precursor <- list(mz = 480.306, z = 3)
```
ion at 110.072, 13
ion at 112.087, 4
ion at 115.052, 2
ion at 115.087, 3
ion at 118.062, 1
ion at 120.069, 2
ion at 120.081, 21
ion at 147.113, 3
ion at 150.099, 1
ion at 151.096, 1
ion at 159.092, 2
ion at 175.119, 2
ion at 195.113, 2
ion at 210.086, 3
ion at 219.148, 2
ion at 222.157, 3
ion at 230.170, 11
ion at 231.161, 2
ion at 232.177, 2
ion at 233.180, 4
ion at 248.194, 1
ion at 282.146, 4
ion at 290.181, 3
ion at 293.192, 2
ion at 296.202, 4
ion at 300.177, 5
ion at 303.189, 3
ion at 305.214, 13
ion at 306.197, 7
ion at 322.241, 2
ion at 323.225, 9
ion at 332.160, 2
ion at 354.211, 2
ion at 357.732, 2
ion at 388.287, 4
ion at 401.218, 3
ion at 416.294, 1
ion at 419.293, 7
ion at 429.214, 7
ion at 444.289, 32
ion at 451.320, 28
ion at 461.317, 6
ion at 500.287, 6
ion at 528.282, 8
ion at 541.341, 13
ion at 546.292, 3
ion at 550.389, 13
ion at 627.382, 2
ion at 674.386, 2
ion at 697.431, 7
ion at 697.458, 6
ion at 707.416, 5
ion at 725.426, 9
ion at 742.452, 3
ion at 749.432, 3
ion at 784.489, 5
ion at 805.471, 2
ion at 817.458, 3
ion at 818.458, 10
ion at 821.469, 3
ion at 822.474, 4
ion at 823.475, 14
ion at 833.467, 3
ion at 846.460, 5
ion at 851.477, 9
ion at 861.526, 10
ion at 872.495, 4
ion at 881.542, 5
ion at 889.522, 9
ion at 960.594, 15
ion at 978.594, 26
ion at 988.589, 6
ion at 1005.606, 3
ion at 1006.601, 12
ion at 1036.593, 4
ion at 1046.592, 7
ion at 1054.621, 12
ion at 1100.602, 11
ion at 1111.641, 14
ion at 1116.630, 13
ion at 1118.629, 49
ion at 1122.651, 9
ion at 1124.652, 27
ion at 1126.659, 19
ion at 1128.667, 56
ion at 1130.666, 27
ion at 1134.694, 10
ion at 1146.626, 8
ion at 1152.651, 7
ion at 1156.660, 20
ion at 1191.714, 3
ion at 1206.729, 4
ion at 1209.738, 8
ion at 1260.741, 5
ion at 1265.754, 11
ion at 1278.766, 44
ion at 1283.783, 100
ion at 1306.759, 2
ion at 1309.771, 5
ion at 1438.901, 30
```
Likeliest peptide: (+304.21)-RPPSFVK(+304.21)
Chance of being right: 0.99
Theoretical neutral mass: 1437.8953 Da; Intensity explained: 24%; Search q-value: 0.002; Neutral mass: 1437.896 Da
Annotation: precursor = 1438.901, y1 = 451.320, y6 = 978.594, imm(F) = 120.081, a6 = 960.594, b2-NH3 = 541.341, tag ion = 305.214, y2 = 550.389, a5 = 861.526, b4-NH3 = 725.426, b5 = 889.522, b6 = 988.589, y3 = 697.458, b1 = 461.317, y4 = 784.489, y5 = 881.542, b5-NH3 = 872.495, imm(R-NH3) = 112.087, b4 = 742.452, b1++ = 231.161

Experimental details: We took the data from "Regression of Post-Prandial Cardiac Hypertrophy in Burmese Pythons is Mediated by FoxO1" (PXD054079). The analysed material came from Python bivittatus. Sample conditions: material: heart ventricle tissue; mixed: pooled feeding timepoints (TMT multiplex). Digestion of the proteins employed trypsin. Data were collected on Q Exactive HF-X. Fragment m/z values are singly charged equivalents where a charge could be assigned, and as recorded otherwise.